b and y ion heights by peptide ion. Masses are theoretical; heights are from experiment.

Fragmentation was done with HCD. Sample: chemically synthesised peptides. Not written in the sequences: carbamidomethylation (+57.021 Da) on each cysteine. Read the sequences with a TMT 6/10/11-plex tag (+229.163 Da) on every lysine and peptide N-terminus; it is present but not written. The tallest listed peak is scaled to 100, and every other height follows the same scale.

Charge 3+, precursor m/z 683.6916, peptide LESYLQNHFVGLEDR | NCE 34
175.119 = 34.0 [y1+]
290.146 = 29.0 [y2+]
343.254 = 8.0 [b1+]
419.188 = 5.0 [y3+]
472.297 = 10.0 [b2+]
486.749 = 14.0 [y8++]
559.329 = 14.0 [b3+]
589.294 = 39.0 [y5+]
607.822 = 42.0 [b8++]
681.356 = 26.0 [b9++]
688.362 = 75.0 [y6+]
722.392 = 56.0 [b4+]
730.890 = 14.0 [b10++]
759.401 = 10.0 [b11++]
835.431 = 100.0 [y7+]
880.464 = 6.0 [b13++]
963.535 = 30.0 [b6+]
972.490 = 17.0 [y8+]
1077.578 = 33.0 [b7+]
1086.533 = 11.0 [y9+]

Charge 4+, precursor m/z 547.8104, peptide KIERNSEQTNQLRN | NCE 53
133.061 = 38.0 [y1+]
289.162 = 39.0 [y2+]
294.218 = 83.0 [b1++]
329.223 = 26.0 [b4+++]
350.760 = 58.0 [b2++]
367.238 = 9.0 [b5+++]
396.248 = 12.0 [b6+++]
402.246 = 30.0 [y3+]
415.281 = 100.0 [b3++]
439.263 = 47.0 [b7+++]
481.949 = 44.0 [b8+++]
493.332 = 17.0 [b4++]
515.631 = 10.0 [b9+++]
530.305 = 68.0 [y4+]
553.646 = 13.0 [b10+++]
587.428 = 28.0 [b1+]
593.869 = 11.0 [b6++]
658.390 = 33.0 [b7++]
722.420 = 20.0 [b8++]
745.395 = 17.0 [y6+]
829.555 = 12.0 [b3+]
873.454 = 12.0 [y7+]
1089.528 = 17.0 [y9+]

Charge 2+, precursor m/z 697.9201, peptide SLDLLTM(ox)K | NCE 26
317.202 = 18.0 [b1+]
376.276 = 19.0 [y1+]
430.286 = 15.0 [b2+]
523.311 = 8.0 [y2+]
545.313 = 100.0 [b3+]
624.359 = 22.0 [y3+]
658.397 = 25.0 [b4+]
737.443 = 15.0 [y4+]
771.481 = 29.0 [b5+]
850.527 = 49.0 [y5+]
872.529 = 11.0 [b6+]
965.554 = 11.0 [y6+]
1019.564 = 6.0 [b7+]
1078.638 = 8.0 [y7+]

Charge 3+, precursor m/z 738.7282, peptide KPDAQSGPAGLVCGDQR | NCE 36
175.119 = 12.0 [y1+]
294.218 = 10.0 [b1++]
303.178 = 100.0 [y2+]
400.258 = 99.0 [b3++]
435.776 = 13.0 [b4++]
475.226 = 8.0 [y4+]
499.805 = 35.0 [b5++]
536.764 = 6.0 [y10++]
543.321 = 25.0 [b6++]
571.832 = 43.0 [b7++]
587.428 = 21.0 [b1+]
620.359 = 9.0 [b8++]
635.257 = 15.0 [y5+]
655.877 = 26.0 [b9++]
684.388 = 57.0 [b10++]
734.325 = 18.0 [y6+]
740.930 = 35.0 [b11++]
790.464 = 18.0 [b12++]
799.508 = 9.0 [b3+]
847.409 = 6.0 [y7+]
904.431 = 26.0 [y8+]
956.504 = 30.0 [b15++]
975.468 = 14.0 [y9+]
998.604 = 7.0 [b5+]
1020.533 = 5.0 [b16++]
1072.520 = 19.0 [y10+]
1085.635 = 5.0 [b6+]
1129.542 = 14.0 [y11+]
1142.657 = 10.0 [b7+]
1216.574 = 12.0 [y12+]
1344.632 = 2.0 [y13+]
1415.670 = 17.0 [y14+]
1627.749 = 10.0 [y16+]

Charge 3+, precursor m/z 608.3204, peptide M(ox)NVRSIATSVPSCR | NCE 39
175.119 = 90.0 [y1+]
260.121 = 20.0 [y4++]
519.234 = 100.0 [y4+]
603.329 = 50.0 [b9++]
618.303 = 20.0 [y5+]
652.863 = 10.0 [b10++]
705.335 = 30.0 [y6+]
723.878 = 30.0 [y13++]
806.383 = 30.0 [y7+]
877.420 = 30.0 [y8+]
1077.536 = 20.0 [y10+]

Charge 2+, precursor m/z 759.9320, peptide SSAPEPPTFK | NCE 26
317.202 = 14.0 [b1+]
376.276 = 17.0 [y1+]
404.234 = 18.0 [b2+]
409.752 = 14.0 [y5++]
474.274 = 4.0 [y6++]
475.271 = 81.0 [b3+]
522.800 = 3.0 [y7++]
523.344 = 8.0 [y2+]
558.319 = 2.0 [y8++]
572.324 = 3.0 [b4+]
624.392 = 3.0 [y3+]
701.367 = 81.0 [b5+]
721.445 = 10.0 [y4+]
798.419 = 5.0 [b6+]
818.497 = 100.0 [y5+]
947.540 = 3.0 [y6+]
996.520 = 4.0 [b8+]
1044.593 = 55.0 [y7+]
1115.630 = 8.0 [y8+]
1143.588 = 5.0 [b9+]
1202.662 = 7.0 [y9+]

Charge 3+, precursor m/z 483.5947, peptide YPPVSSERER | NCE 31
175.119 = 61.0 [y1+]
230.635 = 27.0 [y3++]
304.162 = 6.0 [y2+]
338.672 = 10.0 [y5++]
382.188 = 4.0 [y6++]
393.234 = 95.0 [b1+]
480.249 = 12.0 [y8++]
490.286 = 15.0 [b2+]
528.775 = 100.0 [y9++]
573.311 = 8.0 [b8++]
637.833 = 27.0 [b9++]
676.337 = 5.0 [y5+]
686.407 = 12.0 [b4+]
763.369 = 12.0 [y6+]
862.438 = 4.0 [y7+]
959.490 = 5.0 [y8+]
989.514 = 7.0 [b7+]
1056.543 = 4.0 [y9+]